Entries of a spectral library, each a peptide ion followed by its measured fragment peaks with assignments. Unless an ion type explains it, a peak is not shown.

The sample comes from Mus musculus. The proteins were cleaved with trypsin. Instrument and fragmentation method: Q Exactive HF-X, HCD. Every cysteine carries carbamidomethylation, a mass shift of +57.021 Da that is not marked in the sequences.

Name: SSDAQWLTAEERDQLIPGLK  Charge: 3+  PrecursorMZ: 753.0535
101.071 8 "imm. Q"
102.056 5 "imm. E"
129.103 9 "y(1)-H2O"
130.087 5 "y(1)-NH3"
147.077 16 "a(2)"
147.113 11 "y(1)"
155.081 5 "internal PG"
157.061 8 "b(2)-H2O"
159.076 5 "internal DA-CO"
159.092 7 "imm. W"
159.113 8 "y(3)²⁺"
175.072 16 "b(2)"
187.072 7 "internal DA"
200.103 7 "internal AQ"
260.197 4 "y(2)"
268.165 9 "internal IPG"
272.088 21 "b(3)-H2O"
290.099 35 "b(3)"
315.129 8 "internal DAQ"
333.141 5 "a(4)"
343.125 5 "b(4)-H2O"
361.136 21 "b(4)"
396.264 4 "y(4)-H2O"
414.272 100 "y(4)"
471.180 5 "b(5)-H2O"
472.170 4 "b(5)-NH3"
489.193 10 "b(5)"
527.359 4 "y(5)"
584.841 7 "y(10)²⁺"
649.366 6 "y(11)²⁺"
675.272 5 "b(6)"
684.878 12 "y(12)²⁺"
735.403 39 "y(13)²⁺"
791.944 41 "y(14)²⁺"
876.476 4 "y(15)-NH3²⁺"
884.985 54 "y(15)²⁺"
940.501 10 "y(16)-NH3²⁺"
949.016 19 "y(16)²⁺"
984.533 8 "y(17)²⁺"
1042.047 9 "y(18)²⁺"
Match confidence: 99%

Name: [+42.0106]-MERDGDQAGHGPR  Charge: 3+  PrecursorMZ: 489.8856
110.072 100 "imm. H"
175.120 50 "y(1)"
233.630 17 "y(4)²⁺"
262.140 15 "y(5)²⁺"
272.172 20 "y(2)"
329.193 38 "y(3)"
523.274 41 "y(5)"
594.316 18 "y(6)"
746.281 54 "b(6)"
Match confidence: 99%

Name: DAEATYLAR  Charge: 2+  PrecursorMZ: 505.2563
102.056 38 "imm. E"
136.076 82 "imm. Y"
159.077 100 "a(2)"
175.119 68 "y(1)"
187.072 97 "b(2)"
246.157 20 "y(2)"
316.117 40 "b(3)"
359.240 28 "y(3)"
522.306 39 "y(4)"
623.351 72 "y(5)"
694.388 99 "y(6)"
823.442 58 "y(7)"
Match confidence: 90%